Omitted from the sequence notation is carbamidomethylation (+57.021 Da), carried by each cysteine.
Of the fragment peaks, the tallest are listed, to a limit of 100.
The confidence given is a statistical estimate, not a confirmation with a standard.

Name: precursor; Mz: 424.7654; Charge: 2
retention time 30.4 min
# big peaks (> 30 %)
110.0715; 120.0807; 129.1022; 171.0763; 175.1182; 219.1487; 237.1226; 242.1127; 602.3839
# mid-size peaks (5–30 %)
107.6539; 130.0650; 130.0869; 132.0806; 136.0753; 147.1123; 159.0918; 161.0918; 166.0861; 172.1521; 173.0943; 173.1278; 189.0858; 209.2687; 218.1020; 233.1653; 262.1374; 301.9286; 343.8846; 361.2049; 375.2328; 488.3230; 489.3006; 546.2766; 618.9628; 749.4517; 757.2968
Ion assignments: y1 +K (147.11), y2 +D (262.14), y3 +V (361.20), y4 +K (489.30), y5 +L (602.38), y6 +F (749.45), y6++ (375.23), b4 (488.32), y1-H2O (129.10), y1-NH3 (130.09), a2 (219.15), imm. F (120.08)
Peptide call: VFLKVDK
ID confidence: 0.99
Mods: none
Matched intensity: 50%
Bonds covered: 6 of 6
Taxon: Homo sapiens

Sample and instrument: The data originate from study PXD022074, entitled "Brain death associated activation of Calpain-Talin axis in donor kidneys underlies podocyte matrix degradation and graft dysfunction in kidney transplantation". The sample material stems from Homo sapiens. Experimental condition: run type: fraction series; material: kidney cortex biopsy, pooled; fraction: gel slice 09. Proteins were digested with trypsin. The peptides were measured on Q Exactive HF.